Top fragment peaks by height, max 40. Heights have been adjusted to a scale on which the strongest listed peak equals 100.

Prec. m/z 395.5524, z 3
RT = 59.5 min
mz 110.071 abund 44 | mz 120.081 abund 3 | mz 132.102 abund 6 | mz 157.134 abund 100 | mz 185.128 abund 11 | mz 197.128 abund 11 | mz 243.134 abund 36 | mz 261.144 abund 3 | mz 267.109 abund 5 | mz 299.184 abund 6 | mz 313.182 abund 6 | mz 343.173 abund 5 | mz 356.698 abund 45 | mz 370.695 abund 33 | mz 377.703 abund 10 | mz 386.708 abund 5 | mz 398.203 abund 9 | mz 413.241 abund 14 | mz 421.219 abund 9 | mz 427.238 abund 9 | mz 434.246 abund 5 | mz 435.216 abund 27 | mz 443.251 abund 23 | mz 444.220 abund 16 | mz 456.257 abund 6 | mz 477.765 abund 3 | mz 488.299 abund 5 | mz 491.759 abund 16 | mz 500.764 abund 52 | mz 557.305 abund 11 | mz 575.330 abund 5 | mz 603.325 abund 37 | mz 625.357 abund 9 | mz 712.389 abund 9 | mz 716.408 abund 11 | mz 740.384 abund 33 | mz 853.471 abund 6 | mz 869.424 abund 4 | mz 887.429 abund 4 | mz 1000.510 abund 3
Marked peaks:
imm. H: 110.071
imm. F: 120.081
y1: 132.102
a2: 157.134
b2: 185.128
y2-18: 243.134
y2: 261.144
internal HE: 267.109
internal DAR: 343.173
y3: 398.203
y7-18^2+: 434.246
y7^2+: 443.251
internal IDAR: 456.257
internal ARIF: 488.299
y8-18^2+: 491.759
y8^2+: 500.764
y9^2+: 557.305
y8: 1000.510
Leading candidate: AIDARIFHEL 0.99
Modified residues: none
Chemical formula: C54H85N15O15
Monoisotopic mass: 1183.6350 Da
Precursor mass error: +0.3 ppm
Explained intensity: 52%
Protein: C-1-tetrahydrofolate synthase, cytoplasmic (MTHFD1, P11586)

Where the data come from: Species in the dataset: Escherichia coli and Homo sapiens. A549 cells infected with Salmonella enterica; MAPP proteasome-peptide isolation, proteasome pull-down and whole-cell extract; trypsin digestion for shotgun; label-free LC-MS/MS on Orbitrap Exploris 480. Sample details: strain: A549; material: cells. Protease treatment was omitted before the peptides were measured. Instrument: Orbitrap Exploris 480, HCD.